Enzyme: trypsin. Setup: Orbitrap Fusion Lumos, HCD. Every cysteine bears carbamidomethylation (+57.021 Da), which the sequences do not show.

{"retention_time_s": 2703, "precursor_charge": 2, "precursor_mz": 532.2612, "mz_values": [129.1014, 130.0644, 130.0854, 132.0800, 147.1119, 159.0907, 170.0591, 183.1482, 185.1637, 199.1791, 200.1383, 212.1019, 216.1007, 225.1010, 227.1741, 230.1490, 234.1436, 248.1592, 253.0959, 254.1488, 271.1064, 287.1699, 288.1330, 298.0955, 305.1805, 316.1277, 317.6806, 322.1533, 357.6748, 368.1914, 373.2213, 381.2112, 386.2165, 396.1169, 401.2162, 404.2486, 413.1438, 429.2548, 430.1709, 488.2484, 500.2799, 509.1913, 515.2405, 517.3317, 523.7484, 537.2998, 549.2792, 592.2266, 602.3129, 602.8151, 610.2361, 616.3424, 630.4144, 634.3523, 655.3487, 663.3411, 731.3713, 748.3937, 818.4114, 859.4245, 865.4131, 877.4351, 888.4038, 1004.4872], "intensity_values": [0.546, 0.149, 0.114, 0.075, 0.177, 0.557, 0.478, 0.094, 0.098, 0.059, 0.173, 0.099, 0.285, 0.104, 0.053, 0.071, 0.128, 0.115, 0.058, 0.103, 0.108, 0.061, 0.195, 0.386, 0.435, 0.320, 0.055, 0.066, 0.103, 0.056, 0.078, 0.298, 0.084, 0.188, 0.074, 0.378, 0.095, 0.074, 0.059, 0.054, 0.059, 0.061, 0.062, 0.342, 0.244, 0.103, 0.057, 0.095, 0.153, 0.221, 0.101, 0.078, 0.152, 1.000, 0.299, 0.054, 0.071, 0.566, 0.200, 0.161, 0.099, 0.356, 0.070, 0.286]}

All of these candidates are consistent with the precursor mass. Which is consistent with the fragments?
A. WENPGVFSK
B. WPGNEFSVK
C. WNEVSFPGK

Candidate A, WENPGVFSK.

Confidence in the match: near certain, 99%
Ion assignments: 634.3523 = y6, 748.3937 = y7, 159.0907 = immonium W, 129.1014 = y1-H2O, 877.4351 = y8, 316.1277 = b2, 381.2112 = y3, 523.7484 = precursor-NH3^2+, 288.1330 = a2, 147.1119 = y1, 859.4245 = y8-H2O, 234.1436 = y2, 130.0854 = y1-NH3, 537.2998 = y5, 254.1488 = internal PGV, 413.1438 = b3-NH3, 616.3424 = y6-H2O, 401.2162 = internal PGVF, 731.3713 = y7-NH3, 430.1709 = b3, 368.1914 = internal NPGV, 317.6806 = y6^2+, 488.2484 = internal PGVFS